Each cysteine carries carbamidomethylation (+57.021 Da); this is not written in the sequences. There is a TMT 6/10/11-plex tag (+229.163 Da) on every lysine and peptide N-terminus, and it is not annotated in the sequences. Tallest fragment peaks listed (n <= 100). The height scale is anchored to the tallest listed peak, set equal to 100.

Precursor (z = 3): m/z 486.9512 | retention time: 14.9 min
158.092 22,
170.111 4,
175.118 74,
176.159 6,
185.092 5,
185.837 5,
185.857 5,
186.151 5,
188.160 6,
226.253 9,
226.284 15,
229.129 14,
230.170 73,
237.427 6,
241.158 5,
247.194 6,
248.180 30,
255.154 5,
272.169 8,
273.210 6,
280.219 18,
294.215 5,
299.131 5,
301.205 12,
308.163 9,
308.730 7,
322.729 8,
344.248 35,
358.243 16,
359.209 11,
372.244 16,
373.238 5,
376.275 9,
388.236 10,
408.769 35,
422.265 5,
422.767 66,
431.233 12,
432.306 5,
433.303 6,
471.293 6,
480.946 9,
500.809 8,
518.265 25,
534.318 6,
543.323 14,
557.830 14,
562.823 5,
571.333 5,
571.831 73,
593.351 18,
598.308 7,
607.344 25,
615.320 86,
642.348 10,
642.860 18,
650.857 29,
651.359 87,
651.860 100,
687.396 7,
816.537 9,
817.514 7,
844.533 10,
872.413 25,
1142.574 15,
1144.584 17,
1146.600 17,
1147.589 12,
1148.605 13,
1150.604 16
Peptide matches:
1. KGAEPSGGAAR [0.99]
Modifications: only the fixed ones | Chemical formula: C56[13C]8H109N17[15N]2O19 | Monoisotopic mass: 1457.8356 Da | Error: -2.6 ppm | Intensity explained: 48% | Protein match: Ubiquitin-conjugating enzyme E2 C (UBE2C, O00762) | Observed mass: 1457.832 Da | Order not shown by the fragments: none
Fragment ions: 175.118: y1, 431.233: y5, 518.265: y6, 615.320: y7, 308.163: y7(2+), 872.413: y10, 294.215: b1(2+), 322.729: b2(2+), 358.243: b3(2+), 844.533: b4, 422.767: b4(2+), 471.293: b5(2+), 543.323: b7(2+), 571.831: b8(2+), 607.344: b9(2+), 642.860: b10(2+), 158.092: y1-17, 229.129: y2-17, 534.318: b7-18(2+), 562.823: b8-18(2+), 816.537: a4, 480.946: prec-18(3+), 185.092: int. PS, 230.170: intact tag

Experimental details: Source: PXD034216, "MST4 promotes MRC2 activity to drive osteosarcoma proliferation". The sample under study is from Homo sapiens. Sample conditions: strain: SaOS-2; material: osteosarcoma cells; tmt mix: MST4 overexpression and empty vector control, three replicates each. Protease used: trypsin. Instrument: Orbitrap Fusion, HCD.